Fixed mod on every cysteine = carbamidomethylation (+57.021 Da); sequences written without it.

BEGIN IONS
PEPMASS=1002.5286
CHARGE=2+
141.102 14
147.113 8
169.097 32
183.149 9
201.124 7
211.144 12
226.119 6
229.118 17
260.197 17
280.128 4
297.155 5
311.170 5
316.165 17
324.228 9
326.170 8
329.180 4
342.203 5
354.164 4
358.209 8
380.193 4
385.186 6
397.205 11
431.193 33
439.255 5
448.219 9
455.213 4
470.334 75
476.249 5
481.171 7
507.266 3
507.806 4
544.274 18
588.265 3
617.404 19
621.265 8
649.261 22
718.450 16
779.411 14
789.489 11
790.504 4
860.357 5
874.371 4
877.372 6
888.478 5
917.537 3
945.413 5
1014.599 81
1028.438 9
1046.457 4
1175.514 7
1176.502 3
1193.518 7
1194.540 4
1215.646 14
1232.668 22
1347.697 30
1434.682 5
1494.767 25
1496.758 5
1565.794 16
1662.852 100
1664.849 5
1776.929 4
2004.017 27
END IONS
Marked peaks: 147.113 -> y1+ +K; 260.197 -> y2+ +L; 470.334 -> y4+ +PL; 617.404 -> y5+ +F; 718.450 -> y6+ +T; 789.489 -> y7+ +A; 1014.599 -> y9+ +PQ; 507.806 -> y9++; 1232.668 -> y10+ +W[Dioxidation]; 1347.697 -> y11+ +D; 1494.767 -> y12+ +F; 1565.794 -> y13+ +A; 1662.852 -> y14+ +P; 888.478 -> y15++ +I; 229.118 -> b2+ +LD; 342.203 -> b3+ +I; 439.255 -> b4+ +P; 1215.646 -> y10-NH3+; 201.124 -> a2+; 141.102 -> int PA-CO; 169.097 -> int PA; 183.149 -> int IP-CO; 211.144 -> int IP; 226.119 -> int PQ; 297.155 -> int PQA; 316.165 -> int PAF; 324.228 -> int PLL; 326.170 -> int DIP; 397.205 -> int DIPA; 431.193 -> int PAFD; 448.219 -> int QATF; 481.171 -> int FDW[Dioxidation]; 649.261 -> int PAFDW[Dioxidation]
Likeliest peptide: LDIPAFDW[Dioxidation]PQATFPLLK, probability 90%
Modifications: dioxidation on W8 | Elemental formula: C97H142N20O26 | Theoretical neutral mass: 2003.0404 Da | Error: +1.1 ppm | Intensity explained: 77% | Bond coverage: 13 of 16 | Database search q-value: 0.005 | Measured neutral mass: 2003.043 Da | Residues the ladder does not order: L1-D2, P9-Q10, P14-L15

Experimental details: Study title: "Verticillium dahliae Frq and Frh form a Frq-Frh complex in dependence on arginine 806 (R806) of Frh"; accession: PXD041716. Taxonomy: Verticillium dahliae JR2. The study tests whether the clock proteins Frq and Frh of the plant pathogenic fungus Verticillium dahliae form a complex, and whether this depends on arginine 806 of Frh. GFP pull-downs from strains expressing Frh-GFP or Frh(R806H)-GFP were compared with a wild-type control carrying free GFP, in three biological replicates. The sample: strain: JR2; material: mycelium; medium: simulated xylem medium; time: 2 days; extract: GFP pull-down eluate. Cleavage enzyme: trypsin. Instrument of acquisition: Q Exactive HF. Fragments with a clear isotope pattern were recalculated as singly charged ions.